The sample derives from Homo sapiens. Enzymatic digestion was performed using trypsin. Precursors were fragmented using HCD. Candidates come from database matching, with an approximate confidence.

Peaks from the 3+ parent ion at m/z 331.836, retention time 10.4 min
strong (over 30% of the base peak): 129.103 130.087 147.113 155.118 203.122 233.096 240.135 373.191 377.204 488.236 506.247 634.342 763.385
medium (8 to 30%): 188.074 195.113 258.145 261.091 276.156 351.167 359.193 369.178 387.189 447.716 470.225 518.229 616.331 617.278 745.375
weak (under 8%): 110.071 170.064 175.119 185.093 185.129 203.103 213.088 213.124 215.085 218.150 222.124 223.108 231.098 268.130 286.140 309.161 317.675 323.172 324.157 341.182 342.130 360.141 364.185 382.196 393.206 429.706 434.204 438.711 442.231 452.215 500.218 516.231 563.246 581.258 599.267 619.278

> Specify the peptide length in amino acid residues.
Its length is 8 residues.

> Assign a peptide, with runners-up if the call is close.
1) VMEKETEK (0.99)

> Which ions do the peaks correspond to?
y1-H2O 129.103
y5 634.342
y6 763.385
y1 147.113
internal ME-CO 233.096
y4 506.247
y3 377.204
y4-H2O 488.236
y1-NH3 130.087
y6-H2O²⁺ 373.191
a2 203.122
y2-H2O 258.145
y7²⁺ 447.716
y6-H2O 745.375
internal ME 261.091
internal EKE-H2O 369.178
b6-NH3²⁺ 351.167
y2 276.156
internal EKE 387.189
y5-H2O 616.331
y3-H2O 359.193
internal MEKE 518.229
y5-NH3²⁺ 309.161
y5²⁺ 317.675
y6²⁺ 382.196
internal ETE-H2O 342.130
internal ET-H2O 213.088
internal ET 231.098
internal ET-CO 203.103
internal ETE 360.141
y7-H2O²⁺ 438.711

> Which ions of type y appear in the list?
y1, y2, y3, y4, y5, y6 and y7.

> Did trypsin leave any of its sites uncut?
Count: 1. Location: after K4.

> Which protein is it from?
Erlin-1 (ERLIN1, O75477), residues 235 to 242; it is shared, with other genes numbering 1.

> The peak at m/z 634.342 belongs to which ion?
m/z 634.342 is identified as y5, representing the last 5 residues (KETEK), charge 1+.